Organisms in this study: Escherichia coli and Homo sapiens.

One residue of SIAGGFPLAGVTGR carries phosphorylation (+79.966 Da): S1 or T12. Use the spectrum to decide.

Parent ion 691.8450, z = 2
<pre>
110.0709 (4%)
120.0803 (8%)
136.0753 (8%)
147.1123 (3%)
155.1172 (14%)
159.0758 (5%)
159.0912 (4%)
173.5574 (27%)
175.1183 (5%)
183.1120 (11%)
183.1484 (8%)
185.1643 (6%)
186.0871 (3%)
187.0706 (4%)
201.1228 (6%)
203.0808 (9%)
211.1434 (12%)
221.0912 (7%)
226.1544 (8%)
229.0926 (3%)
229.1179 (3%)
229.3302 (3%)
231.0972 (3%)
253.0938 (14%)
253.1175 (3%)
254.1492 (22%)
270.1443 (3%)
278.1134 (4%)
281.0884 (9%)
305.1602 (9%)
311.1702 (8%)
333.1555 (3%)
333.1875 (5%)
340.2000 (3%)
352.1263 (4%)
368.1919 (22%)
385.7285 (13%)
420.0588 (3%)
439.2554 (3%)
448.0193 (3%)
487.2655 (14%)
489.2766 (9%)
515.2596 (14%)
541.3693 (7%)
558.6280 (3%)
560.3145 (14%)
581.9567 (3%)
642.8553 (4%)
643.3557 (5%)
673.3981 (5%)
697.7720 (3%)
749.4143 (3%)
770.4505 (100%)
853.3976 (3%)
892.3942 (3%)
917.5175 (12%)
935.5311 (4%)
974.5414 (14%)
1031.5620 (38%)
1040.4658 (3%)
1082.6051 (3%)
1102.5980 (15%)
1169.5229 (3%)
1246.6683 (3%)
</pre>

Answer: S1 (S[+79.9663]IAGGFPLAGVTGR). Putting the modification on S1 matches y8 at 770.4505, y11 at 1031.5620 and y12 at 1102.5980; putting it on T12 does not.

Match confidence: 99%
Peak identities: 120.0803 [imm(F)], 159.0758 [internal-TG], 175.1183 [y1], 183.1120 [b2-H3PO4], 183.1484 [internal-PL-CO], 186.0871 [internal-AGG], 201.1228 [internal-VT], 211.1434 [internal-PL], 253.0938 [a2], 254.1492 [b3-H3PO4], 281.0884 [b2], 311.1702 [b4-H3PO4], 333.1555 [internal-AGGF], 333.1875 [y3], 352.1263 [b3], 368.1919 [b5-H3PO4], 385.7285 [y8++], 489.2766 [y5], 515.2596 [b6-H3PO4], 560.3145 [y6], 642.8553 [p-H3PO4++], 643.3557 [p-H3PO4++ 13C], 673.3981 [y7], 770.4505 [y8], 917.5175 [y9], 974.5414 [y10], 1031.5620 [y11], 1102.5980 [y12]